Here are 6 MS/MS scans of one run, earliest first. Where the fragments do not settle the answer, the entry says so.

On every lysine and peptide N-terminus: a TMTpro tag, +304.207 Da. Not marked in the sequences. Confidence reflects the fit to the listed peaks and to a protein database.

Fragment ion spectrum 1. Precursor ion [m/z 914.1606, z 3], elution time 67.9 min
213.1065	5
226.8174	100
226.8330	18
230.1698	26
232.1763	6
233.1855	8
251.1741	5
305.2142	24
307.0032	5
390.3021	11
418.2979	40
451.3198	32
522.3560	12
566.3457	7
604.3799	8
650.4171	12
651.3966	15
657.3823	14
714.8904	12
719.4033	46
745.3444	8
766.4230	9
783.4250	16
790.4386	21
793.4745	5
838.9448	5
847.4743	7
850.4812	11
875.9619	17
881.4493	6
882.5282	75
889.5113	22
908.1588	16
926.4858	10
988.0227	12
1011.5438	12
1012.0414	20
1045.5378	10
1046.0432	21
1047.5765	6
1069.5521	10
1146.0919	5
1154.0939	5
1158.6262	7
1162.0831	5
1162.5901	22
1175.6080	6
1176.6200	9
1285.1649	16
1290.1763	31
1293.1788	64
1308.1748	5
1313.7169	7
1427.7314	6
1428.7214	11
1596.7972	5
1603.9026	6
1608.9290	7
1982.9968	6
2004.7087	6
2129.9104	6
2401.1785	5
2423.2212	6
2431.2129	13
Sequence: LWDAVTGQHDKDDQ[+0.9840]AK [0.99]
Elemental formula: C102[13C]21H193N25[15N]6O38 | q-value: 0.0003
Interpreted peaks:
451.3198  y1
522.3560  y2
651.3966  y3
766.4230  y4
881.4493  y5
657.3823  y6 2+
714.8904  y7 2+
783.4250  y8 2+
875.9619  y10 2+
926.4858  y11 2+
1011.5438  y13 2+
1162.0831  y15 2+
418.2979  b1
604.3799  b2
719.4033  b3
790.4386  b4
889.5113  b5
1047.5765  b7
1427.7314  b10
988.0227  b12 2+
1045.5378  b13 2+
838.9448  y9-NH3 2+
390.3021  a1
908.1588  precursor-H2O 3+
305.2142  whole tag
1012.0414  y13 2+ isotope
1046.0432  b13 2+ isotope

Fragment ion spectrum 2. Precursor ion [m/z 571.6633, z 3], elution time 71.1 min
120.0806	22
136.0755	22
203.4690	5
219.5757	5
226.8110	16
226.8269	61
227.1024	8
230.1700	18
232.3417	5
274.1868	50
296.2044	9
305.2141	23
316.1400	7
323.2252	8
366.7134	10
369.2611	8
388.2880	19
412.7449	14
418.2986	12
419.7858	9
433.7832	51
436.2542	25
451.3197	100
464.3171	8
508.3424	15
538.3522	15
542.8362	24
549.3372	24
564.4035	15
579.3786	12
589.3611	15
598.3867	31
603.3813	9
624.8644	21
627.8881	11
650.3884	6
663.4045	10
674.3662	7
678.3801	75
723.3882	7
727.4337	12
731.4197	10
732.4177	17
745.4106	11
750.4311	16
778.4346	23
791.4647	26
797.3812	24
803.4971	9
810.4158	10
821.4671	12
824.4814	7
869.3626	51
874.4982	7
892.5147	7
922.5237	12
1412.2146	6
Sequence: MLELTAET[-18.0106]SK [0.80]; alternatively MLELTAE[-18.0106]TSK [0.05]
Too few site-determining ions to place the modification firmly.
Protein: Uncharacterized protein (Bd0161, Q6MRC7)
Interpreted peaks, assuming the first:
451.3197  y1
538.3522  y2
750.4311  y4
821.4671  y5
922.5237  y6
436.2542  b1
549.3372  b2
678.3801  b3
791.4647  b4
892.5147  b5
603.3813  y3-H2O
732.4177  y4-H2O
366.7134  y4-H2O 2+
874.4982  b5-H2O
650.3884  a3
305.2141  whole tag

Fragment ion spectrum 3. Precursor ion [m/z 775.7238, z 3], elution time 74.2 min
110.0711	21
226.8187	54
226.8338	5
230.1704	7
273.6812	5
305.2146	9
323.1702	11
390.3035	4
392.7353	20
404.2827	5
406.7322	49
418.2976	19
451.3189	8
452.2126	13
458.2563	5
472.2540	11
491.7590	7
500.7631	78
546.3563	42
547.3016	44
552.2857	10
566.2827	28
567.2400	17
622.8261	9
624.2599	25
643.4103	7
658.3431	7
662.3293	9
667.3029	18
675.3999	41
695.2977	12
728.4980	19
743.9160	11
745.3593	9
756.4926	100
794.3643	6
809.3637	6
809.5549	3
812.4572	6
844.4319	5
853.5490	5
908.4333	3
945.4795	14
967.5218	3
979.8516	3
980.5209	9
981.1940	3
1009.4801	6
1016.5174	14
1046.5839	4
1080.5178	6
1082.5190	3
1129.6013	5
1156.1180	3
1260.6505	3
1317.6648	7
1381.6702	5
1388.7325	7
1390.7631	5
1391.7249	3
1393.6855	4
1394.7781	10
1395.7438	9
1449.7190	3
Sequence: VVGDHMGMLATVM[+15.9949]N[+0.9840]GLAMR isolated at M+1 [0.90]
Elemental formula: C91[13C]7H167N25[15N]2O29S4
Interpreted peaks:
547.3016  y5
662.3293  y6
809.3637  y7
908.4333  y8
1009.4801  y9
1080.5178  y10
1381.6702  y13
404.2827  b1
675.3999  b4
812.4572  b5
406.7322  b5 2+
472.2540  b6 2+
500.7631  b7 2+
566.2827  b8 2+
622.8261  b9 2+
658.3431  b10 2+
844.4319  y8-CH4SO
945.4795  y9-CH4SO
1016.5174  y10-CH4SO
1129.6013  y11-CH4SO
1260.6505  y12-CH4SO
1317.6648  y13-CH4SO
491.7590  b7-H2O 2+
110.0711  Imm-H
305.2146  whole tag

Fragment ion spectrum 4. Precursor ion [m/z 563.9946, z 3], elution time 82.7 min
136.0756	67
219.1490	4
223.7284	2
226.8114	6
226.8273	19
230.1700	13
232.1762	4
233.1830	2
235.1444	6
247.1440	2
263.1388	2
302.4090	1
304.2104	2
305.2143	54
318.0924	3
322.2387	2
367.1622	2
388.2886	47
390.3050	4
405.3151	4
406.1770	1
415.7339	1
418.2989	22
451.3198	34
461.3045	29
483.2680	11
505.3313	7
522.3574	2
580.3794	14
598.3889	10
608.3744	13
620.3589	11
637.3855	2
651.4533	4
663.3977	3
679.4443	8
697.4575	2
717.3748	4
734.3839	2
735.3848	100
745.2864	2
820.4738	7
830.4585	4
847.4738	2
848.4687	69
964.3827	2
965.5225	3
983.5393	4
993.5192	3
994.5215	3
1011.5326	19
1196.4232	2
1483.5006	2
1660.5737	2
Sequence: no confident match

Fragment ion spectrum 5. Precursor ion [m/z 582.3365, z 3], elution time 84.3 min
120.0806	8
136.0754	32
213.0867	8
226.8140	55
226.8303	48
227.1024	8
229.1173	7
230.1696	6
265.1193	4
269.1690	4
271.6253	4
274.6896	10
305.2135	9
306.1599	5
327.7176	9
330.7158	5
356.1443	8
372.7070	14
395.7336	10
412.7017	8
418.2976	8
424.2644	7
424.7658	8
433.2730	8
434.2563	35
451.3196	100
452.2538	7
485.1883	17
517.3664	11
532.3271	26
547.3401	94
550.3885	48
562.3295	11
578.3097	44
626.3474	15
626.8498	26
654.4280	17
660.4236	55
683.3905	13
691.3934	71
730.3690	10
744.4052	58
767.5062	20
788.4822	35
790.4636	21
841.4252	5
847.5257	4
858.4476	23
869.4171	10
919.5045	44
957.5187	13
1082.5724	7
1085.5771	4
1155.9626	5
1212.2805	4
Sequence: Q[+0.9840]LIQVNPDILMR [0.99]
Elemental formula: C71[13C]7H134N18[15N]2O22S | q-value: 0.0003
Interpreted peaks:
306.1599  y2
532.3271  y4
744.4052  y6
372.7070  y6 2+
858.4476  y7
957.5187  y8
1085.5771  y9
434.2563  b1
547.3401  b2
660.4236  b3
788.4822  b4
841.4252  y7-NH3
305.2135  whole tag

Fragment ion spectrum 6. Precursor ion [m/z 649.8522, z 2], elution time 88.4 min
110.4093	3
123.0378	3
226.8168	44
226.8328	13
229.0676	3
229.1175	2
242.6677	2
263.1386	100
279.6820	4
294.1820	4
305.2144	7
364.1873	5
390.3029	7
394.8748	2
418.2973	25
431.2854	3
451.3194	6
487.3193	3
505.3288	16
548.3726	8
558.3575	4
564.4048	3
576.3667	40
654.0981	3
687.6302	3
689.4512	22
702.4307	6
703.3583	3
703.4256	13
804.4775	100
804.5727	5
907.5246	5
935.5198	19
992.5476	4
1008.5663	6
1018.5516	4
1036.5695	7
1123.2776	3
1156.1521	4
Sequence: ISAIDMTPF [0.99]
Elemental formula: C53[13C]7H96N10[15N]2O17S | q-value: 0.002 | Protein: Uncharacterized protein (Bd0082, Q6MRJ7)
Interpreted peaks:
263.1386  y2
364.1873  y3
418.2973  b1
505.3288  b2
576.3667  b3
689.4512  b4
804.4775  b5
935.5198  b6
1036.5695  b7
487.3193  b2-H2O
558.3575  b3-H2O
1018.5516  b7-H2O
390.3029  a1
548.3726  a3
907.5246  a6
1008.5663  a7
229.1175  internal ID
305.2144  whole tag

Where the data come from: enzyme=trypsin. Analysis was carried out on Orbitrap Fusion Lumos.